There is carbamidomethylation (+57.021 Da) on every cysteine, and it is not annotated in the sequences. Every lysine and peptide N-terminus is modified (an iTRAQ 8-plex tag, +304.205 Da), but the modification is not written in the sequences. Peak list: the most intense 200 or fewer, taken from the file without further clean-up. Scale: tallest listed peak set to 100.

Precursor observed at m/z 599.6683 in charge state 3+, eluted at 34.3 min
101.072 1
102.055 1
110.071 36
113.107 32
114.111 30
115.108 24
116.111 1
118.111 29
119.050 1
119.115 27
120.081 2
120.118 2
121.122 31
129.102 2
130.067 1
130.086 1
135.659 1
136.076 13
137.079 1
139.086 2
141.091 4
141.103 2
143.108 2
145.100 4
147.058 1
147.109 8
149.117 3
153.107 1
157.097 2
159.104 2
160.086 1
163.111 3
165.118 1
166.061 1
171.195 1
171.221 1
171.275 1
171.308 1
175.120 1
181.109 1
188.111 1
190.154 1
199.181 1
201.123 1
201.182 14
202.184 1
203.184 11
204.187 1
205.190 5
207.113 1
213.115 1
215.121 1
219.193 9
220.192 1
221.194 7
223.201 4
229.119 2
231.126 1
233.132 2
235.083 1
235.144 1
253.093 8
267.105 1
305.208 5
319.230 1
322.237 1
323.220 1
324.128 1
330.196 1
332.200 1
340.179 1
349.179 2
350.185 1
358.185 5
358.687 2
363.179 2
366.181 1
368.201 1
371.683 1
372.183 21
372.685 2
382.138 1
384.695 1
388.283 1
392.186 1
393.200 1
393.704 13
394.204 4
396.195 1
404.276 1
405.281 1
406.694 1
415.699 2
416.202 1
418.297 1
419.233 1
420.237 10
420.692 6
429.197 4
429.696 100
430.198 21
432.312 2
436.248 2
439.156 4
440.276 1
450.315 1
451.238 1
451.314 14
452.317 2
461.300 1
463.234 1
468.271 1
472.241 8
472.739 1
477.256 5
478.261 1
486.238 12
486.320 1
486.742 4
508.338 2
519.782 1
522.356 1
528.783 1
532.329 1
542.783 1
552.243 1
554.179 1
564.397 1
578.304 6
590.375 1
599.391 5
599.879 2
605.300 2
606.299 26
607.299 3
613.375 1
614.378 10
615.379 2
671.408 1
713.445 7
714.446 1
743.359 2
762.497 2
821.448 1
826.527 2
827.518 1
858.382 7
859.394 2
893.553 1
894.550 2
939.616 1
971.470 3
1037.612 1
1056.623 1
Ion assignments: 102.06 = Imm-E, 110.07 = Imm-H, 113.11 = reporter, 114.11 = reporter, 115.11 = reporter, 116.11 = reporter, 118.11 = reporter, 119.12 = reporter, 120.12 = reporter, 121.12 = reporter, 136.08 = Imm-Y, 137.08 = Imm-Y isotope, 201.12 = internal DL-CO, 229.12 = internal DL, 253.09 = internal HD, 267.11 = internal EH, 305.21 = tag ion, 324.13 = internal GEH, 363.18 = b_4-H2O++, 372.18 = b_4++, 372.69 = b_4++ isotope, 420.24 = b_1, 420.69 = b_5-H2O++, 429.70 = b_5++, 430.20 = b_5++ isotope, 439.16 = internal GEHD, 451.31 = y_1, 452.32 = y_1 isotope, 477.26 = b_2, 478.26 = b_2 isotope, 486.24 = b_6++, 486.74 = b_6++ isotope, 542.78 = b_7++, 578.30 = a_3, 606.30 = b_3, 607.30 = b_3 isotope, 614.38 = y_2, 615.38 = y_2 isotope, 713.45 = y_3, 714.45 = y_3 isotope, 743.36 = b_4, 826.53 = y_4, 858.38 = b_5, 939.62 = y_5, 971.47 = b_6, 1037.61 = y_6-NH3
Peptide: DGEHDLIVYK
Assignment confidence: 99%
Mods: only the fixed ones | Calculated monoisotopic mass: 1795.9930 Da | Bond coverage: 9 of 9 | Residues the ladder does not order: none

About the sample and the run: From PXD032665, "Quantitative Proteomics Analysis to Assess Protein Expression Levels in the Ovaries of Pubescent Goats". The sample analysed here came from Capra hircus. Sample conditions: strain: Anhui white goat; material: ovary; itraq mix: prepubertal and pubertal ovaries. Peptides were generated by digestion with trypsin. MS instrument: Q Exactive HF.